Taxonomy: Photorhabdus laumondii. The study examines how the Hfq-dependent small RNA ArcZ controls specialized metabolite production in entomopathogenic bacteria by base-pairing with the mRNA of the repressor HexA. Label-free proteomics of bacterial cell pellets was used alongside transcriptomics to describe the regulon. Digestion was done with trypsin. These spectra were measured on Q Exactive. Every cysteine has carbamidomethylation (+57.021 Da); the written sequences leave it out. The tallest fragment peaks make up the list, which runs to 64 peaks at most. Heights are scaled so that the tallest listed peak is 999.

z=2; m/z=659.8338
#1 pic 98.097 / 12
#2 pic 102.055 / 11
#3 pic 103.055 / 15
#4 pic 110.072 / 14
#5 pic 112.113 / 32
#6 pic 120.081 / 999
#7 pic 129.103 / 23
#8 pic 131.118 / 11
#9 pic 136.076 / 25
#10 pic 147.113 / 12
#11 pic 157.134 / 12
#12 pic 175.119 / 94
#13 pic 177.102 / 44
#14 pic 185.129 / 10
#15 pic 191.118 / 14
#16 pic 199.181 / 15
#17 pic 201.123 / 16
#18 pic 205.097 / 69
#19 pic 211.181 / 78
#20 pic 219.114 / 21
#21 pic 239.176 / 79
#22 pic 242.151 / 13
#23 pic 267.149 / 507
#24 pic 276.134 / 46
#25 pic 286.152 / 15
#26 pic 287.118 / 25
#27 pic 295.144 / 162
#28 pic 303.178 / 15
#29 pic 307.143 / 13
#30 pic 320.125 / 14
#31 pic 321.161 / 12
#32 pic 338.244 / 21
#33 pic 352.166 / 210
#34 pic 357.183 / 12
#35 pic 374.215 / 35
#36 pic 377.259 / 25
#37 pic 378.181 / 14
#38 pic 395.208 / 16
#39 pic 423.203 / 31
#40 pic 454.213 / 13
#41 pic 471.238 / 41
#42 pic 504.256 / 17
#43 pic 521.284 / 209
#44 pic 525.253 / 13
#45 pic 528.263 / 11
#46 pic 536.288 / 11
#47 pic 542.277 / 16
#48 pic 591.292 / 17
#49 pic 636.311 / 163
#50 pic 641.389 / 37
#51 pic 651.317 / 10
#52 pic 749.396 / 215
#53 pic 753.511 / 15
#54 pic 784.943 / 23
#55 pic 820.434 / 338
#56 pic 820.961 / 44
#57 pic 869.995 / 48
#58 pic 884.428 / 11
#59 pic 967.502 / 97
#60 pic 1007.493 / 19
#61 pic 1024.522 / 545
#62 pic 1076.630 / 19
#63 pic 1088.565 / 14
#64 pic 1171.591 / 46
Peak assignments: 120.08: imm(F); 1024.52: y9; 267.15: a2; 820.43: y7; 749.40: y6; 352.17: b3; 521.28: y4; 636.31: y5; 295.14: b2; 967.50: y8; 175.12: y1; 205.10: FG internal; 276.13: GFA internal; 1171.59: y10; 177.10: FG-28 internal; 374.22: y3; 423.20: FGFA internal; 219.11: FA internal; 1007.49: y9-17; 504.26: y4-17; 286.15: y2-17; 303.18: y2; 191.12: FA-28 internal; 157.13: AL-28 internal; 651.32: precursor-17^2; 185.13: AL internal
Candidates, best first:
1. FFGFALDFAQR | 99%
PTMs: none
Formula: C65H87N15O15
Precursor error: +1.8 ppm
Cleavages seen: 10 of 10
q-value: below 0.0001
Protein's organism: Photorhabdus laumondii
Neutral mass: 1317.653 Da